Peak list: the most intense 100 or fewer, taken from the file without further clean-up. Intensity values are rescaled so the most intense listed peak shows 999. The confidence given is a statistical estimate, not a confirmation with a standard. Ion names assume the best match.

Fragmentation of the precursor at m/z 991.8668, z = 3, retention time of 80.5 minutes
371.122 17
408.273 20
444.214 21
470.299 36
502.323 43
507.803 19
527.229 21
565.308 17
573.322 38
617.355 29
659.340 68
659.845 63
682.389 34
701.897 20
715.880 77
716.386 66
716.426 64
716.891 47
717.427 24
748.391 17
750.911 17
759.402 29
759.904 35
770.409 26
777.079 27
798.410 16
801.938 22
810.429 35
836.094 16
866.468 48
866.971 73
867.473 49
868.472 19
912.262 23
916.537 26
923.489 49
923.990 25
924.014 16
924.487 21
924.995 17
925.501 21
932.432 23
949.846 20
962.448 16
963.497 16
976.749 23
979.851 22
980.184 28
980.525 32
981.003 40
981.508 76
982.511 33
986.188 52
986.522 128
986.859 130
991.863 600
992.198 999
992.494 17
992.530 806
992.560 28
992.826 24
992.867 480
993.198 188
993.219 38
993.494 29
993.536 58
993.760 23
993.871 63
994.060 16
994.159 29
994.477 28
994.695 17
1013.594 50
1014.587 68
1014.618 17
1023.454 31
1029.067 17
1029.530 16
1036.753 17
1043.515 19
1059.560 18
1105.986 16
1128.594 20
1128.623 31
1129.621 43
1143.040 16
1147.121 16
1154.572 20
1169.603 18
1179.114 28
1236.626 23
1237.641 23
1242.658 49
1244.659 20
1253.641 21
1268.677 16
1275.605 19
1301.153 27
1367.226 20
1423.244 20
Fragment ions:
502.323 y4
916.537 y8
1013.594 y9 +P
1128.623 y10 +D
1242.658 y11 +N
1423.244 y26++
470.299 b4
682.389 b6 +PD
573.322 b10++
659.340 b12++ +GD
715.880 b13++ +I
759.402 b14++ +S
866.468 b16++ +TL
923.489 b17++ +N
981.003 b18++ +D
1029.530 b19++ +P
1236.626 b23++
1301.153 b24++ +E
1128.594 b10-NH3
986.188 precursor-NH3+++
991.863 precursor+++
659.845 b12++ 13C
716.386 b13++ 13C
716.891 b13++ 13C2
759.904 b14++ 13C
866.971 b16++ 13C
867.473 b16++ 13C2
923.990 b17++ 13C
924.487 b17++ 13C2
924.995 b17++ 13C3
981.508 b18++ 13C
986.522 precursor-NH3+++ 13C
986.859 precursor-NH3+++ 13C2
992.198 precursor+++ 13C
992.530 precursor+++ 13C2
992.867 precursor+++ 13C3
1129.621 y10 13C
First choice: KIVEPDVHNLGDISTLNDPSVVEELIK
Estimated confidence: secure
Modified residues: none; Calculated monoisotopic mass: 2972.5706 Da; Precursor mass error: +2.7 ppm; Bond coverage: 13 of 26; Observed mass: 2972.579 Da

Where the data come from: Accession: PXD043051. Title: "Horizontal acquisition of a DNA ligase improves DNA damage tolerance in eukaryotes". The sample was taken from Adineta vaga. Sample details: material: whole animal soluble protein extract. Proteins were subjected to digestion with trypsin. Acquired on timsTOF Pro.